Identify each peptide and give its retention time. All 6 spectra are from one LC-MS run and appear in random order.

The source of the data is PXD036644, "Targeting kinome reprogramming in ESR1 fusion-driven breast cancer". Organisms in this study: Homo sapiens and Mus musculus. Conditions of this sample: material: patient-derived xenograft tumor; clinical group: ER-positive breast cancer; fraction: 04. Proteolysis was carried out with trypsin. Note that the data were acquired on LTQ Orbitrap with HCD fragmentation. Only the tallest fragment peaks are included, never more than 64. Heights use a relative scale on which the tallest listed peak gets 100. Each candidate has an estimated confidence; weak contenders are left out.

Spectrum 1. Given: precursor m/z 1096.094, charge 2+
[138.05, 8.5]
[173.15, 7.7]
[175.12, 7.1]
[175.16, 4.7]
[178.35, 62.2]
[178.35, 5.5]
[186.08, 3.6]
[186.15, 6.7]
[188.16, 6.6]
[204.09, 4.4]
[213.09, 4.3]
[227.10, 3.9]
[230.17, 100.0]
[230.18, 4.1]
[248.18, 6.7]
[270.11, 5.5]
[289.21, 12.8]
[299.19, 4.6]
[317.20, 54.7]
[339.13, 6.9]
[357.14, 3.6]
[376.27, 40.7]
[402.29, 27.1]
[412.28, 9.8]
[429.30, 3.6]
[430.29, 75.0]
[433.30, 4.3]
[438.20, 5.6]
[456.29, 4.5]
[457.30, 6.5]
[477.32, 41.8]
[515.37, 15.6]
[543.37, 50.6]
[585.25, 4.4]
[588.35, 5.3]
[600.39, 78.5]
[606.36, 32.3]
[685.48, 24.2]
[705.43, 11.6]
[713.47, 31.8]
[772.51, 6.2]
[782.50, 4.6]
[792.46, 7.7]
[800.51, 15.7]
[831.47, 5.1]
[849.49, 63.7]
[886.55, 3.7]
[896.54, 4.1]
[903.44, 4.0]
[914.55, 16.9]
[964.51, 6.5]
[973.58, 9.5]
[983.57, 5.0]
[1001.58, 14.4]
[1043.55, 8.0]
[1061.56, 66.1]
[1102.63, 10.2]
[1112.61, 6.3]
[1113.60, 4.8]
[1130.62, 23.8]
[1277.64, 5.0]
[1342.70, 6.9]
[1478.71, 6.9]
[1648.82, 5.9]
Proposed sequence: [+229.1629]-SLLGLSNSEPN[+0.9840]GSVETK[+229.1629] (almost certain)
Peak labels:
* 213.09 = int(PN[+0.9840])
* 227.10 = int(EP)
* 230.17 = cleaved tag
* 270.11 = int(PN[+0.9840]G)
* 289.21 = a1
* 317.20 = b1
* 357.14 = int(PN[+0.9840]GS)
* 376.27 = y1
* 402.29 = a2
* 412.28 = b2-H2O
* 430.29 = b2
* 477.32 = y2
* 515.37 = a3
* 543.37 = b3
* 585.25 = int(PN[+0.9840]GSVE)
* 588.35 = y3-H2O
* 600.39 = b4
* 606.36 = y3
* 685.48 = a5
* 705.43 = y4
* 713.47 = b5
* 772.51 = a6
* 782.50 = b6-H2O
* 792.46 = y5
* 800.51 = b6
* 831.47 = y6-H2O
* 849.49 = y6
* 886.55 = a7
* 896.54 = b7-H2O
* 914.55 = b7
* 964.51 = y7
* 973.58 = a8
* 983.57 = b8-H2O
* 1001.58 = b8
* 1043.55 = y8-H2O
* 1061.56 = y8
* 1102.63 = a9
* 1112.61 = b9-H2O
* 1113.60 = b9-NH3
* 1130.62 = b9
* 1277.64 = y10
* 1342.70 = b11
* 1478.71 = y12
* 1648.82 = y14
Elution time: 68.8 minutes

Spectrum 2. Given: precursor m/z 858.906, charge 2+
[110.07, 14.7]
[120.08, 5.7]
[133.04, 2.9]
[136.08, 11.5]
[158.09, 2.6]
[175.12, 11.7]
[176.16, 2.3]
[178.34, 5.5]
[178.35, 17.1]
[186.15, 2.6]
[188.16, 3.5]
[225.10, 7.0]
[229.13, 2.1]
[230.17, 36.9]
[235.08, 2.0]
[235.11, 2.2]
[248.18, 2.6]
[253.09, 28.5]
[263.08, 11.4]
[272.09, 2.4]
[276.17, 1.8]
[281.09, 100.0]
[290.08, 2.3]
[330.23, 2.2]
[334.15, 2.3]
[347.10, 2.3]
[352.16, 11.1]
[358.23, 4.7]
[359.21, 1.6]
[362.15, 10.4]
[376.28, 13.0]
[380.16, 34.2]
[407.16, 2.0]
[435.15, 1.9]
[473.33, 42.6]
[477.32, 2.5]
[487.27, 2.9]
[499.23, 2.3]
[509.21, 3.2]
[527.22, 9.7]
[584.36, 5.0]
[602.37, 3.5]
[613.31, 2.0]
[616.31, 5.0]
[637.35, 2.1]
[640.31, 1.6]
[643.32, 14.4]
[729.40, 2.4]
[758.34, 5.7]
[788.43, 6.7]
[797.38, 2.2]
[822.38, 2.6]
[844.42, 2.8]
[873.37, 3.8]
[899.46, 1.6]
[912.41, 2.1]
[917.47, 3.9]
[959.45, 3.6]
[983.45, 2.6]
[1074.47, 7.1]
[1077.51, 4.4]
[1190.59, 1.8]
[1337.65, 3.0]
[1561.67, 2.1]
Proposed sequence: [+229.1629]-QEELDDDFSYAR (highly likely)
Peak labels:
* 120.08 = imm F
* 136.08 = imm Y
* 158.09 = y1-NH3
* 175.12 = y1
* 229.13 = y2-NH3
* 230.17 = cleaved tag
* 330.23 = a1
* 358.23 = b1
* 487.27 = b2
* 616.31 = b3
* 643.32 = y5
* 729.40 = b4
* 758.34 = y6
* 844.42 = b5
* 873.37 = y7
* 959.45 = b6
* 1074.47 = b7
Elution time: 52.4 minutes

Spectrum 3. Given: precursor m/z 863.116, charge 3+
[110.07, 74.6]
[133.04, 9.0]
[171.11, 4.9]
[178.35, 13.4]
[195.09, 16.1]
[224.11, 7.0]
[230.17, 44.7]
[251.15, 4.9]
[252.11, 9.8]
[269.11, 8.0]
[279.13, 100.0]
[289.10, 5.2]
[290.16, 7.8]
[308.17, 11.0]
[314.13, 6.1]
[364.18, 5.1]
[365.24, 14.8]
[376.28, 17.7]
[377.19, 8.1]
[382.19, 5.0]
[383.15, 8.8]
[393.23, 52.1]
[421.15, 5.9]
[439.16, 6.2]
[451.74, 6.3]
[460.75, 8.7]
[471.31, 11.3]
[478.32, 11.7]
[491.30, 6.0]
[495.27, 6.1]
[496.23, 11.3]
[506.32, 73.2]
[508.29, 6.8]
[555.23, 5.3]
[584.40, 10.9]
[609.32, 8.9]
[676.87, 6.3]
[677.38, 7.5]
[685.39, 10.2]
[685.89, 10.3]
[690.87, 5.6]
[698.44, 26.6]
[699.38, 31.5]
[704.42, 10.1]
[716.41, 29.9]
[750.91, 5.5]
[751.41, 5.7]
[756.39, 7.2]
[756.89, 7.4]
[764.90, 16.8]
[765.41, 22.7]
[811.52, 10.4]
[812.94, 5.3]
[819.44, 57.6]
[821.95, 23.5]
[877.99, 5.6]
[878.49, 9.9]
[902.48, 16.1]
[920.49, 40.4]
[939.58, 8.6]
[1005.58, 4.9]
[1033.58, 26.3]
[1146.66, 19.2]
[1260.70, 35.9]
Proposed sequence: [+229.1629]-YLPTDTLLNHMLIHGLSC[+57.0215]PY (highly likely)
Peak labels:
* 110.07 = imm H
* 133.04 = imm C(cam)
* 171.11 = int(GL)
* 195.09 = int(HG)
* 224.11 = int(NH-CO)
* 230.17 = cleaved tag
* 251.15 = int(IH)
* 252.11 = int(NH)
* 269.11 = int(HM)
* 279.13 = y2
* 308.17 = int(IHG)
* 314.13 = int(PTD)
* 365.24 = a1
* 382.19 = int(HML)
* 383.15 = int(NHM)
* 393.23 = b1
* 421.15 = y3-H2O
* 439.16 = y3
* 478.32 = a2
* 495.27 = int(HMLI)
* 496.23 = int(LNHM)
* 506.32 = b2
* 690.87 = b10-NH3++
* 699.38 = b10++
* 704.42 = b4
* 756.39 = b11-NH3++
* 756.89 = b11-NH3++ isotope
* 764.90 = b11++
* 765.41 = b11++ isotope
* 812.94 = b12-NH3++
* 819.44 = b5
* 877.99 = b13++
* 878.49 = b13++ isotope
* 902.48 = b6-H2O
* 920.49 = b6
* 1005.58 = a7
* 1033.58 = b7
* 1146.66 = b8
* 1260.70 = b9
Elution time: 99.4 minutes

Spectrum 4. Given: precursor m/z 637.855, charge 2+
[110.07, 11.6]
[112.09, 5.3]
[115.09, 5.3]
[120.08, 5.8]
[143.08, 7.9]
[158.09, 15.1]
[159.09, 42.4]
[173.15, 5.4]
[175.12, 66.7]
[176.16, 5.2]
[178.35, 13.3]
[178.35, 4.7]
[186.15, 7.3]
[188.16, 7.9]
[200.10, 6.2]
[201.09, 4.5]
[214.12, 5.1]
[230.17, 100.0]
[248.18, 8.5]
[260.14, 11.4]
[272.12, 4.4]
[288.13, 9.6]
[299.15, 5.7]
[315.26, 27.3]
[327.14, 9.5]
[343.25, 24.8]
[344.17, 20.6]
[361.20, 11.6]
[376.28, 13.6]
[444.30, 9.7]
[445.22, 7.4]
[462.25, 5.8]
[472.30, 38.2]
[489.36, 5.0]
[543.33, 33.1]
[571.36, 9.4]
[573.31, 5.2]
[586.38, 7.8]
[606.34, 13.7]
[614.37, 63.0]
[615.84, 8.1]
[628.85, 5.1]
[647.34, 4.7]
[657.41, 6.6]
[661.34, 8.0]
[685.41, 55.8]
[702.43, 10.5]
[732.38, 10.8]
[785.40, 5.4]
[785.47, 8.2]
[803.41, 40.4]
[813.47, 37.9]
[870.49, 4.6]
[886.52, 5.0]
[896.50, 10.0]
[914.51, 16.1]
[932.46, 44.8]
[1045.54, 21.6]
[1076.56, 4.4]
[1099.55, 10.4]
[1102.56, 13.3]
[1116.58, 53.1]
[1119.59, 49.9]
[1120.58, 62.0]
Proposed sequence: [+229.1629]-LEAAAQTWR (almost certain)
Peak labels:
* 112.09 = imm R-NH3
* 115.09 = int(AA-CO)
* 143.08 = int(AA)
* 158.09 = y1-NH3
* 159.09 = imm W
* 175.12 = y1
* 200.10 = int(AQ)
* 201.09 = int(EA)
* 214.12 = int(AAA)
* 230.17 = cleaved tag
* 260.14 = int(TW-CO)
* 272.12 = int(EAA)
* 288.13 = int(TW)
* 315.26 = a1
* 343.25 = b1
* 344.17 = y2-NH3
* 361.20 = y2
* 444.30 = a2
* 445.22 = y3-NH3
* 462.25 = y3
* 472.30 = b2
* 543.33 = b3
* 586.38 = a4
* 614.37 = b4
* 628.85 = p-H2O++
* 657.41 = a5
* 661.34 = y5
* 685.41 = b5
* 732.38 = y6
* 785.40 = y7-H2O
* 785.47 = a6
* 803.41 = y7
* 813.47 = b6
* 886.52 = a7
* 896.50 = b7-H2O
* 914.51 = b7
* 932.46 = y8
Elution time: 50.7 minutes

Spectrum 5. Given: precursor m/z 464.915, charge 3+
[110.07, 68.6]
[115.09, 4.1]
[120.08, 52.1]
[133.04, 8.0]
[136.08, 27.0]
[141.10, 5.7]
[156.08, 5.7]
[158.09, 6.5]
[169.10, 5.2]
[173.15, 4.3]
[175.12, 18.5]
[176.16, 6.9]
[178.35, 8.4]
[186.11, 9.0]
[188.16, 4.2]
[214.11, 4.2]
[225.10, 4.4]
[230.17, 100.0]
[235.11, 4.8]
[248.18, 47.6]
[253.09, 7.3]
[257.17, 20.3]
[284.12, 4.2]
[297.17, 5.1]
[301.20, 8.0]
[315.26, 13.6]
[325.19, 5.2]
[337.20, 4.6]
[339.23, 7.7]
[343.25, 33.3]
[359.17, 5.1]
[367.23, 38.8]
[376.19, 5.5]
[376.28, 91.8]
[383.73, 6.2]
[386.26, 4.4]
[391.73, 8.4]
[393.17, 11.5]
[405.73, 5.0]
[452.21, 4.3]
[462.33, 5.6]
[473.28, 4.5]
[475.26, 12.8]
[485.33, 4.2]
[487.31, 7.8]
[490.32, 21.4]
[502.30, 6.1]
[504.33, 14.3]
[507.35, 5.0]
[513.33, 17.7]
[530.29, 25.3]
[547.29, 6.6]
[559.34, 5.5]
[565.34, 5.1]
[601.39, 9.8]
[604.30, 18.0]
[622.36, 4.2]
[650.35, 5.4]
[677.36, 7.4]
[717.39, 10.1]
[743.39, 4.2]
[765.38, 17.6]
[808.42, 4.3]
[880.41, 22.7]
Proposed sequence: [+229.1629]-LFC[+57.0215]DDHK[+229.1629] (almost certain)
Peak labels:
* 110.07 = imm H
* 120.08 = imm F
* 133.04 = imm C(cam)
* 225.10 = int(DH-CO)
* 230.17 = cleaved tag
* 253.09 = int(DH)
* 257.17 = y2++
* 315.26 = a1
* 343.25 = b1
* 376.28 = y1
* 452.21 = y5++
* 462.33 = a2
* 490.32 = b2
* 513.33 = y2
* 622.36 = a3
* 650.35 = b3
* 743.39 = y4
* 765.38 = b4
* 880.41 = b5
Elution time: 43.1 minutes

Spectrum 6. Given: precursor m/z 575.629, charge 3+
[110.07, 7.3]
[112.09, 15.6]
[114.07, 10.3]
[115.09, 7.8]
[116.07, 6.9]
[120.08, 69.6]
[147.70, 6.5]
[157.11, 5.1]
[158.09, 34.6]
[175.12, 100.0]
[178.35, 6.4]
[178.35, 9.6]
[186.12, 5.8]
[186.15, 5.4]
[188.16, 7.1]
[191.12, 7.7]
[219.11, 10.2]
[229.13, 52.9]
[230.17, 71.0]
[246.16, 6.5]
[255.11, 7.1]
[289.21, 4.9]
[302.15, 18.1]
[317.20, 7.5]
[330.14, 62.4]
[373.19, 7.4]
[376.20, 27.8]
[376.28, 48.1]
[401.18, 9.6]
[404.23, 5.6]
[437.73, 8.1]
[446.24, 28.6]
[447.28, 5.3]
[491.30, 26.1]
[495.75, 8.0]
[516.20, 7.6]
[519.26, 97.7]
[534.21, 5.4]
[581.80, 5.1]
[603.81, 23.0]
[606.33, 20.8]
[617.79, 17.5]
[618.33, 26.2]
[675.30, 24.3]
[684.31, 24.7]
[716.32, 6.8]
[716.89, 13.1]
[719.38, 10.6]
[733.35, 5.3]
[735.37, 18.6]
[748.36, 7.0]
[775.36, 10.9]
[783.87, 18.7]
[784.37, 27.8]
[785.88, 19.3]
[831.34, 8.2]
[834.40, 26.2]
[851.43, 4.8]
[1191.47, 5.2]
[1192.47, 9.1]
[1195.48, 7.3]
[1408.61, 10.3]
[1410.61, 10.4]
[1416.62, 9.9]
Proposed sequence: [+229.1629]-SSDVTDREDDK[+229.1629] (almost certain)
Peak labels:
* 112.09 = imm R-NH3
* 230.17 = cleaved tag
* 246.16 = y2++
* 289.21 = a1
* 317.20 = b1
* 376.28 = y1
* 401.18 = int(DRE)
* 404.23 = b2
* 437.73 = y5-NH3++
* 446.24 = y5++
* 491.30 = y2
* 495.75 = b7++
* 516.20 = int(DRED)
* 519.26 = b3
* 603.81 = y8++
* 606.33 = y3
* 617.79 = b9++
* 618.33 = b4
* 675.30 = b10++
* 719.38 = b5
* 735.37 = y4
* 834.40 = b6
Elution time: 27.6 minutes